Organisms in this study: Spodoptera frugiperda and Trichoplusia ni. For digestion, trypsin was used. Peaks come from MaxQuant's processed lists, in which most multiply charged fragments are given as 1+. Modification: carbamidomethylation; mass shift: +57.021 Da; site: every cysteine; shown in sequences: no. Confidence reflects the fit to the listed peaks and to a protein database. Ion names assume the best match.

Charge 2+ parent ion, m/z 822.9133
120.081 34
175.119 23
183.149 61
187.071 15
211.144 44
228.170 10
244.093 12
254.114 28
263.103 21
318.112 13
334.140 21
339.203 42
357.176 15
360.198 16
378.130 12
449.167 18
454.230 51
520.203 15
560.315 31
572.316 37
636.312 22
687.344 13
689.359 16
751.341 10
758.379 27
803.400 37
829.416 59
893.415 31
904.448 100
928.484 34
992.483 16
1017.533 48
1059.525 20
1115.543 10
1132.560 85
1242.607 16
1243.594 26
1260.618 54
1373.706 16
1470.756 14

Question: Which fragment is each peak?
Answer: y8+ (904.448) | y10+ (1132.560) | int PL-CO (183.149) | y11+ (1260.618) | int PLQD (454.230) | y9+ (1017.533) | int PL (211.144) | int PLQ (339.203) | y7+ (803.400) | y5+ (560.315) | b3-H2O+ (254.114) | y11-NH3+ (1243.594) | y1+ (175.119) | y6+ (689.359) | y12+ (1373.706) | y11-H2O+ (1242.607) | y3+ (360.198) | int LQD (357.176) | y13+ (1470.756) | int QD (244.093) | y10-NH3+ (1115.543)

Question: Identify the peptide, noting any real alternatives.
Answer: SSPLQDITNESINAR - very strong

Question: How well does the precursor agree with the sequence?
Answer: The calculated m/z is 822.9130, so the error is +0.3 ppm.

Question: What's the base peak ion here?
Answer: At m/z 904.448: y8+, corresponding to the last 8 residues (TNESINAR), charge 1+.